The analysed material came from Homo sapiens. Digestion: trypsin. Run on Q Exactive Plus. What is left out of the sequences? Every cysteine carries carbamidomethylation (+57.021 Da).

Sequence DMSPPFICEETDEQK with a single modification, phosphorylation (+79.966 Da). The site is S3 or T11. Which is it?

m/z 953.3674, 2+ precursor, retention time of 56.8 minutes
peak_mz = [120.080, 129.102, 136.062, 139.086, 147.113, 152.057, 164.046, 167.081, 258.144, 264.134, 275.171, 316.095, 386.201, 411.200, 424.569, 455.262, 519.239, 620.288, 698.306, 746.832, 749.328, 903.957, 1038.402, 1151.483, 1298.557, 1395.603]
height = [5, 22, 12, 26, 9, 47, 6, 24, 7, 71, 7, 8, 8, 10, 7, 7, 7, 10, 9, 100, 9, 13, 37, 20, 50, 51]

What is seen for y12^2+ at 746.832, y10 at 1298.557 and y11 at 1395.603 fits S3 and does not fit T11. Site: S3. Peptide: DMS[Phospho]PPFICEETDEQK.

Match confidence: 0.99
Ion assignments: {"120.080": "imm. F", "129.102": "y1-18", "147.113": "y1", "258.144": "y2-17", "275.171": "y2", "316.095": "b3-98", "386.201": "y3-18", "455.262": "internal PPFI", "519.239": "y4", "620.288": "y5", "698.306": "y11^2+", "746.832": "y12^2+", "749.328": "y6", "1038.402": "y8", "1151.483": "y9", "1298.557": "y10", "1395.603": "y11"}